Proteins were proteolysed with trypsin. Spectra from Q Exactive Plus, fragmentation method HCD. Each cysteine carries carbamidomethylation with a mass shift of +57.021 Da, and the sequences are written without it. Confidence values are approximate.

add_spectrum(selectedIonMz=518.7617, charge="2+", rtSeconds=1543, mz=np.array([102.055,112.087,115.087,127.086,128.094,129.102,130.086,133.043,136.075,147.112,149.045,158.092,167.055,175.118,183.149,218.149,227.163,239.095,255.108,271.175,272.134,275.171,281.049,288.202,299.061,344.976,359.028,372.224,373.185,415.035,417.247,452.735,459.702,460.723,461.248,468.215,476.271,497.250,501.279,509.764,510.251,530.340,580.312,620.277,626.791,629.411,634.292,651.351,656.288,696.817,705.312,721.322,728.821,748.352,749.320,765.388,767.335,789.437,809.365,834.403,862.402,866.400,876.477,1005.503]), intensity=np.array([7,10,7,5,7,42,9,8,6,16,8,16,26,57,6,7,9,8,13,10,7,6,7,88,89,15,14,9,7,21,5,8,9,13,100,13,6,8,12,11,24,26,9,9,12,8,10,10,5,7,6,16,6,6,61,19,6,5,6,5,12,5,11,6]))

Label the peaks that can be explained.
175.118,y1
288.202,y2
417.247,y3
580.312,y4
651.351,y5
765.388,y6
461.248,y7^2+
272.134,b2
620.277,b5
749.320,b6
862.402,b7
158.092,y1-NH3
271.175,y2-NH3
452.735,y7-NH3^2+
255.108,b2-NH3
721.322,a6
510.251,parent-NH3^2+
102.055,imm E
112.087,imm R-NH3
136.075,imm Y

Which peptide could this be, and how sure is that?
DRNAYELR, 99%
Looks chimeric with: VGM[Oxidation]SCESCVGAVKR, 3+, precursor 519.24. Ions: y5 530.340, y6 629.411, y7 789.437, y8 876.477